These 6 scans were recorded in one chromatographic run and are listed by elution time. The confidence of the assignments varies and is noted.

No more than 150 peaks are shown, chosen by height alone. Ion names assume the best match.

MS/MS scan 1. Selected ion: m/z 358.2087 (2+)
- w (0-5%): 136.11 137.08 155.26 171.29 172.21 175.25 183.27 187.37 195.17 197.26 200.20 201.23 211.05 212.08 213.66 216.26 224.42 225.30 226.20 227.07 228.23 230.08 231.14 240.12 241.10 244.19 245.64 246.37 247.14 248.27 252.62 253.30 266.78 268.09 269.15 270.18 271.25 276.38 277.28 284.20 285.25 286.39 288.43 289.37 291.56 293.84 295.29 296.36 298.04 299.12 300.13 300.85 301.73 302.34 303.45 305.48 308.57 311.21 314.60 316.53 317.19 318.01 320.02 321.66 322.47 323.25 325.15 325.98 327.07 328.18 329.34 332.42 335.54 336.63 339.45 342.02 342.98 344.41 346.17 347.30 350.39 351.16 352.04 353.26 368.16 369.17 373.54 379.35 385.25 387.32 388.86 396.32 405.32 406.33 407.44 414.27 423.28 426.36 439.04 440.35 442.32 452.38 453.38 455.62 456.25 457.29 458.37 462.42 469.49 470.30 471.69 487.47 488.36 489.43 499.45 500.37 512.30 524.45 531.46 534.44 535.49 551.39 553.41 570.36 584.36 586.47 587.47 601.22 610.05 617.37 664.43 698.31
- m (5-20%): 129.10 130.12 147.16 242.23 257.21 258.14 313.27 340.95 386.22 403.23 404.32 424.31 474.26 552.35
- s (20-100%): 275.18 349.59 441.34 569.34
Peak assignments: 147.16 (y1 +K), 275.18 (y3 +GA), 403.23 (y4 +Q), 474.26 (y5 +A), 242.23 (b2 +LQ), 313.27 (b3 +A), 441.34 (b4 +Q), 569.34 (b6 +GA), 129.10 (y1-H2O), 130.12 (y1-NH3), 257.21 (y3-H2O), 258.14 (y3-NH3), 385.25 (y4-H2O), 386.22 (y4-NH3), 457.29 (y5-NH3), 424.31 (b4-NH3), 551.39 (b6-H2O), 552.35 (b6-NH3), 285.25 (a3), 349.59 (p-H2O^2+), 387.32 (y4-NH3 isotope), 442.32 (b4 isotope), 458.37 (y5-NH3 isotope), 553.41 (b6-NH3 isotope), 570.36 (b6 isotope)
Putative peptide: LQAQGAK (confidence 70%)

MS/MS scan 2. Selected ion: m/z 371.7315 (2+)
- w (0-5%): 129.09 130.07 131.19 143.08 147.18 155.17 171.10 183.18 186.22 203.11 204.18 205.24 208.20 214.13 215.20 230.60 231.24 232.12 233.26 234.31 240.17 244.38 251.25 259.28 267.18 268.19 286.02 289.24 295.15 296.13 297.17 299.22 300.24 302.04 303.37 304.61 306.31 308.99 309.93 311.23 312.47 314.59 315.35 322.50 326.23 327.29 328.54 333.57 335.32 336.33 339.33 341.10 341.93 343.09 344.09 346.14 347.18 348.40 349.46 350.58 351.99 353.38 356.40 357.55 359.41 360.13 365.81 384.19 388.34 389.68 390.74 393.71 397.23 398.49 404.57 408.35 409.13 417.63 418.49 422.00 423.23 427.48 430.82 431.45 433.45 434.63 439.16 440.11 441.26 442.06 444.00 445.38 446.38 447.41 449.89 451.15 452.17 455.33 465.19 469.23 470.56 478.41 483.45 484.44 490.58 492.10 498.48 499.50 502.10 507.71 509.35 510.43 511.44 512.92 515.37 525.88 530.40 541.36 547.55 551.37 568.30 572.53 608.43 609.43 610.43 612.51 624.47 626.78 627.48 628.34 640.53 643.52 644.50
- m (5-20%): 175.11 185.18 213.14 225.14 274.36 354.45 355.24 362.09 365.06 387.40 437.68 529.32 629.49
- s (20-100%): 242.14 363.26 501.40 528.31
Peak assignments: 175.11 (y1 +R), 274.36 (y2 +V), 501.40 (y4 +IN), 629.49 (y6 +GA), 315.35 (y6^2+), 242.14 (b3 +IGA), 355.24 (b4 +I), 469.23 (b5 +N), 568.30 (b6 +V), 225.14 (b3-NH3), 356.40 (b4 isotope)
Putative peptide: IGAINVR (confidence 35%); alternatively QLLAAAR (confidence 15%)
The fragments do not clearly separate these candidates.

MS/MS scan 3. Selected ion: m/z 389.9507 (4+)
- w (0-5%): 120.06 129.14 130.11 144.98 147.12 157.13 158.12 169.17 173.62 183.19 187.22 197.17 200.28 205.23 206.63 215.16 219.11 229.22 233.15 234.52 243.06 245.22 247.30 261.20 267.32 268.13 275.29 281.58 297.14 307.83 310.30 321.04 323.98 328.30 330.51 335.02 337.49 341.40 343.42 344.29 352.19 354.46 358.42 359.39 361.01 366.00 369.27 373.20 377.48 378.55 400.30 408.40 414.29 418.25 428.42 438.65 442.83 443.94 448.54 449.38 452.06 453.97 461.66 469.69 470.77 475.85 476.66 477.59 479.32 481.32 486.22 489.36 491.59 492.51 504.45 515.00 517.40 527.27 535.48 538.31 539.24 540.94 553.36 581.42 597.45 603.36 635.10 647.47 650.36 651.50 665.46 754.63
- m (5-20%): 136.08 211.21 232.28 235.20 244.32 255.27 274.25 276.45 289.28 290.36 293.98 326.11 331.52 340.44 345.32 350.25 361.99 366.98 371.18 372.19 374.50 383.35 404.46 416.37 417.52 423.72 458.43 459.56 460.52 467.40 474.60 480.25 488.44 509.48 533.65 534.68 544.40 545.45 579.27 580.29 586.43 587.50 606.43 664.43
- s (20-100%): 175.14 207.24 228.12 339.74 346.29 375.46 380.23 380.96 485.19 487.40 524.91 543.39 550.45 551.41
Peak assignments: none made
Putative peptide: no peptide assigned

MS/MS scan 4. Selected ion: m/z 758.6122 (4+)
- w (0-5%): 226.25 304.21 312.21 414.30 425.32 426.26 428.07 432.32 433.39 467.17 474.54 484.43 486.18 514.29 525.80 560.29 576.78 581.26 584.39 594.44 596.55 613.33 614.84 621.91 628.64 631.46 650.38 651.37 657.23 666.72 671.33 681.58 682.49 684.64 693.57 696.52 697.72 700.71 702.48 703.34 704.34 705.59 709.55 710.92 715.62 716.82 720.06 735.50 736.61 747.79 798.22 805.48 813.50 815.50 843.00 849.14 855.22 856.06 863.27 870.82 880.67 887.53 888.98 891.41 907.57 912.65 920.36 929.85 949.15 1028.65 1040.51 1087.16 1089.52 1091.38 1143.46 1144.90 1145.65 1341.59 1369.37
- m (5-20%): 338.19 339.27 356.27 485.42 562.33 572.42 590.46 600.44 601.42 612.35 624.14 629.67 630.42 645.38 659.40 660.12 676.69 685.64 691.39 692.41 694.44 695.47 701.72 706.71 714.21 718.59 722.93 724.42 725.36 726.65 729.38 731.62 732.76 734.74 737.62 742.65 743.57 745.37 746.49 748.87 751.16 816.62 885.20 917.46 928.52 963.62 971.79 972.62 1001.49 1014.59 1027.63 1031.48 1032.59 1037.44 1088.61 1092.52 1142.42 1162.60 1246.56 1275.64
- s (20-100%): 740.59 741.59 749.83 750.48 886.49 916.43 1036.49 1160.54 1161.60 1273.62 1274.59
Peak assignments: none made
Putative peptide: unknown

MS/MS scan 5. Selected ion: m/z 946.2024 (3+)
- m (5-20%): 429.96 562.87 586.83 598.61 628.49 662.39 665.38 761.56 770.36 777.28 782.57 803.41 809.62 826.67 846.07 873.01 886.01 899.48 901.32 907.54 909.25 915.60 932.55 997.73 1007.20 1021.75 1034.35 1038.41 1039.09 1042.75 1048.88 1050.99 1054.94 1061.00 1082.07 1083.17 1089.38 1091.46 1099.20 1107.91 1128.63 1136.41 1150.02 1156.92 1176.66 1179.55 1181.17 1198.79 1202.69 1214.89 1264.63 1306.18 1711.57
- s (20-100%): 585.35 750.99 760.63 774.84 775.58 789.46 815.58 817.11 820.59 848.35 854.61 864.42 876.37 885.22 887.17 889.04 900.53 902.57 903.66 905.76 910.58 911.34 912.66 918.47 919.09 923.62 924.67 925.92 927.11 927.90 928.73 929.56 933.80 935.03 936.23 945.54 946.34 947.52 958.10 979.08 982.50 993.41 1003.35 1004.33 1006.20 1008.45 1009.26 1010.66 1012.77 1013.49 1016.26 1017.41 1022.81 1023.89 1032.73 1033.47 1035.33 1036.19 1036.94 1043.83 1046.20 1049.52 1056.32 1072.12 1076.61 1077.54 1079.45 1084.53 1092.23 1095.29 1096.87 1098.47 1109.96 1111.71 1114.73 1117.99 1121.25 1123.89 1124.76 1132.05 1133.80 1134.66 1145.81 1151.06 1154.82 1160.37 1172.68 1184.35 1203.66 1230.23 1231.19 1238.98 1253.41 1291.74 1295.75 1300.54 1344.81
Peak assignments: none made
Putative peptide: not identified

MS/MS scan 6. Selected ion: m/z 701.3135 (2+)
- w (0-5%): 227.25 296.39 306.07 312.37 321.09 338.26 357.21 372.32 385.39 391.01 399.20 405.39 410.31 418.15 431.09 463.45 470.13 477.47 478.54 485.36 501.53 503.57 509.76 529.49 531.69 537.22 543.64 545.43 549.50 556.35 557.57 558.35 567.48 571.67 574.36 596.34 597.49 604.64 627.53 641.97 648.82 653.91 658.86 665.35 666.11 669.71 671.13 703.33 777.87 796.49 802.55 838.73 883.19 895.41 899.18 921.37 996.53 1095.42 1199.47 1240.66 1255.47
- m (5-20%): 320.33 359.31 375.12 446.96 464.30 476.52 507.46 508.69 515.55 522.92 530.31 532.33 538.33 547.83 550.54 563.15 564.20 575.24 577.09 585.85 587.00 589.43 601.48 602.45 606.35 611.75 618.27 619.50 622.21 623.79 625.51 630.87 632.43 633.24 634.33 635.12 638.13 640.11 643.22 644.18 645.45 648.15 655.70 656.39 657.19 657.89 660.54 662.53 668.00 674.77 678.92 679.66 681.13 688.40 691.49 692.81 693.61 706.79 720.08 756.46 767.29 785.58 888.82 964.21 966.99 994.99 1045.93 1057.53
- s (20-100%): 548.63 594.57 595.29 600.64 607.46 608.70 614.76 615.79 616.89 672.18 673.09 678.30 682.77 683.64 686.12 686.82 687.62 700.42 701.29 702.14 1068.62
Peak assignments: none made
Putative peptide: no peptide assigned

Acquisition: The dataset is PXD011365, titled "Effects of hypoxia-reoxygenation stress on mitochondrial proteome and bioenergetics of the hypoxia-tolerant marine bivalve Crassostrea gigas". Material from Magallana gigas was analysed. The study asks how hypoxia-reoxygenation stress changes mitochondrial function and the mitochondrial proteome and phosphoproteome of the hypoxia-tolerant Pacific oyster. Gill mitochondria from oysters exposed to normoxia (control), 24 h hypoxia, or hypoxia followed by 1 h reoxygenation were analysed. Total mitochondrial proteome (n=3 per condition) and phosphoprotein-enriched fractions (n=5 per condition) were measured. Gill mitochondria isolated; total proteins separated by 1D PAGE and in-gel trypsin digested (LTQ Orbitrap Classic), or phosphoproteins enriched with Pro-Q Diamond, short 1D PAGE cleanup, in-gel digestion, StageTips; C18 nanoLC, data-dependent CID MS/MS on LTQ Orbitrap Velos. Sample conditions: material: gill mitochondria. The peptides result from digestion with trypsin. The experiment used CID for fragmentation. Low-resolution MS/MS; allow 0.5 m/z on fragment masses.